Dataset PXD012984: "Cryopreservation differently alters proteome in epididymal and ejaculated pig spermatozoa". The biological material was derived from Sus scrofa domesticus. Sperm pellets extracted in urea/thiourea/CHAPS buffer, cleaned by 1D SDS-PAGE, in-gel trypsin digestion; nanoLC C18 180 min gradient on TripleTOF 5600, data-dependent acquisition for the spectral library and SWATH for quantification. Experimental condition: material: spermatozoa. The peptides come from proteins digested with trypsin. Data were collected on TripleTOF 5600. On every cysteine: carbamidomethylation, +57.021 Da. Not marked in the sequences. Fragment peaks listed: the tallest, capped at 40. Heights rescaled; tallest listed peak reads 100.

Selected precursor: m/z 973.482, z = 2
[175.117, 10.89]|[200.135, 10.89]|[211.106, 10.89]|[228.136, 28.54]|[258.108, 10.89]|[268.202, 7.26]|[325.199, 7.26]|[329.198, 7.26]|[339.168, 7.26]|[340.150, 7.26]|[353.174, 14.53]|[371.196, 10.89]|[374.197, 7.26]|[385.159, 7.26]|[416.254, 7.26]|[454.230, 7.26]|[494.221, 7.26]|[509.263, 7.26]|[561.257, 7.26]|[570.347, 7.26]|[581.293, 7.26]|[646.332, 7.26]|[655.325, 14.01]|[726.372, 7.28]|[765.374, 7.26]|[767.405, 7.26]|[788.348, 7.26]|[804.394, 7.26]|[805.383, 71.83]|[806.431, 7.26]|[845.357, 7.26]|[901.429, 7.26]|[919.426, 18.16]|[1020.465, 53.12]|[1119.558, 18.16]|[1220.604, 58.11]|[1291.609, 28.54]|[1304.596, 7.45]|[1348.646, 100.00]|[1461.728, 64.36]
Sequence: NLEQLGATVTNPGGSGTSSR
Estimated probability: 99%
Alternatives: none
Modifications: none; Molecular formula: C78H132N26O32; Calculated mass: 1944.9501 Da; Neutral mass: 1944.949 Da; Stretches of unproven order: N1-L2, E3-Q4, P12-S19
Identified fragments: 175.117 -> y1, 805.383 -> y9, 919.426 -> y10, 1020.465 -> y11, 1119.558 -> y12, 1220.604 -> y13, 1291.609 -> y14, 1348.646 -> y15, 1461.728 -> y16, 228.136 -> b2, 726.372 -> b7, 788.348 -> y9-NH3, 901.429 -> y10-H2O, 211.106 -> b2-NH3, 339.168 -> b3-H2O, 340.150 -> b3-NH3, 581.293 -> b5-NH3, 258.108 -> internal EQ, 371.196 -> internal LEQ